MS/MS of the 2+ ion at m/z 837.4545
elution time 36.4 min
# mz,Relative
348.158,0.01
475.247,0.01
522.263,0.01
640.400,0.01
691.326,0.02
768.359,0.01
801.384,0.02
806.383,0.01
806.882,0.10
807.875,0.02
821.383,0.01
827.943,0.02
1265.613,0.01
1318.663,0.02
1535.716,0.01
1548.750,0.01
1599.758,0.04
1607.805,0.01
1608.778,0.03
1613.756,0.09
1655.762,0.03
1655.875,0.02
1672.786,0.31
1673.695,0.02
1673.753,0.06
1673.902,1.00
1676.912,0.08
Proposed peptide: KLGVELETLTDEQAK (0.60)
Precursor neutral mass: 1672.894 Da
Peak assignments: 475.247 (y4), 640.400 (b6), 691.326 (y6), 1673.902 (precursor)

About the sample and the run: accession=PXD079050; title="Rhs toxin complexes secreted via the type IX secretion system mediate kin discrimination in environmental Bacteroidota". The sample under study is from Chryseobacterium nematophagum. The sample: material: culture supernatant (secreted proteins); genotype: wild type; time: overnight culture; extract: TCA precipitation. The protein sample was treated with trypsin for digestion. Tandem mass spectra were obtained on timsTOF HT.